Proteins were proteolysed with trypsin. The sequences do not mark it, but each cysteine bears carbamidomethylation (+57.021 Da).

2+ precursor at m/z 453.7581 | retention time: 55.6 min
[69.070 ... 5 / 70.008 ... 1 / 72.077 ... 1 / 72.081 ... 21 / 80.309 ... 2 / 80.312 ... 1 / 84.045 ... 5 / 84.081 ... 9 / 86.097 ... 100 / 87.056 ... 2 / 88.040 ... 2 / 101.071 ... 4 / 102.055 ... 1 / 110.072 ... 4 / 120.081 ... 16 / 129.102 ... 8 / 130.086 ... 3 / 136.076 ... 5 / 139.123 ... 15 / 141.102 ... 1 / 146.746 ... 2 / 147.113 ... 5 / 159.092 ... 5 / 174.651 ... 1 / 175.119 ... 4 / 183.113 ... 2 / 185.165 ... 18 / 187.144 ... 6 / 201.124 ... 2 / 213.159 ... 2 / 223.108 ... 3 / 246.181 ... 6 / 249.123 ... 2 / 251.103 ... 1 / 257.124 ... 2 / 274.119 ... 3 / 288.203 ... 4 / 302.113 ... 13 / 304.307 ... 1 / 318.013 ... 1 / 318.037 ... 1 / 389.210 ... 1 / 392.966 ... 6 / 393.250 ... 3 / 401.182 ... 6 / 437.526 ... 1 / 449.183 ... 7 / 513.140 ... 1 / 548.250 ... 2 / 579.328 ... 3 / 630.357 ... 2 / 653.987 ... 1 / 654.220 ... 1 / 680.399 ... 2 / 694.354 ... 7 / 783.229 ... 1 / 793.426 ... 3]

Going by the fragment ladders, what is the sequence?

The precursor appears at m/z 453.7581 with charge 2+; its neutral mass is 905.502 Da.

y series, C-terminal residue first, counted from water plus a proton (19.018):
y1 147.113: +128.095 = K
y2 246.181: +99.068 = V
y3 393.250: +147.069 = F
y4 579.328: +186.078 = W
y5 694.354: +115.026 = D
y6 793.426: +99.072 = V
Step from the last y ion to MH+: 113.08 = L/I

The matched sequence, IVDWFVK, has a theoretical mass of 905.501 Da. The steps do not tell L from I, so the letters chosen there are not shown by the ladders.

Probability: 99%
Identified fragments:
L/I immonium 86.097
V immonium 72.081
a2 185.165
F immonium 120.081
DW internal 302.113
K-NH3 immonium 84.081
y1-H2O 129.102
y5 694.354
DWF internal 449.183
y2 246.181
VDW internal 401.182
y1 147.113
W immonium 159.092
y3 393.250
y1-NH3 130.086
y4 579.328
y6 793.426
DW-CO internal 274.119
D immonium 88.040
b2 213.159
VDWF internal 548.250